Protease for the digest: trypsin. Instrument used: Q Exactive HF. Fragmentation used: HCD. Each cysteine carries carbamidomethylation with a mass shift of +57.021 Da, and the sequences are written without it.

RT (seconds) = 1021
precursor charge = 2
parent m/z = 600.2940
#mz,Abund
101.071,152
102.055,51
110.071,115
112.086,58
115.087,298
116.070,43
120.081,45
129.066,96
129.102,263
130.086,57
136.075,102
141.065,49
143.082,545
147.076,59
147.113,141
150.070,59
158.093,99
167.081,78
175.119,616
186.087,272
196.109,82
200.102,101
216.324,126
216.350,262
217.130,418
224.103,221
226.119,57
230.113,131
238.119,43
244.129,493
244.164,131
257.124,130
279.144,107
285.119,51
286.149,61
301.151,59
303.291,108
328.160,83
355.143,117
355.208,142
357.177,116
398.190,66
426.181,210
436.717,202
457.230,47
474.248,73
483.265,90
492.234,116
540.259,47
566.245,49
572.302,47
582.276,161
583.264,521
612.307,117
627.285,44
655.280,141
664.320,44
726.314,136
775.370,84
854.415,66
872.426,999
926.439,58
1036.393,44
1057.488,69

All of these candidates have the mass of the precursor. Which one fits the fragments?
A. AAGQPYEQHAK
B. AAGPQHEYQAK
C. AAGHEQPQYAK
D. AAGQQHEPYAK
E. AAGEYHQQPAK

Answer A: AAGQPYEQHAK. The b and y ions that match come to 10 for A, 5 for B, 4 for C, 7 for D and 4 for E.

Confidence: 99%
Annotated peaks: 872.426: y7, 143.082: b2, 115.087: a2, 129.102: y1-H2O, 436.717: y7++, 101.071: immonium Q, 355.208: y3, 147.113: y1, 655.280: int PYEQH, 726.314: int PYEQHA, 257.124: int AGQ, 612.307: y5, 492.234: y8-NH3++, 110.071: immonium H, 136.075: immonium Y, 200.102: b3, 483.265: y4, 775.370: y6, 328.160: b4, 854.415: y7-H2O, 130.086: y1-NH3, 102.055: immonium E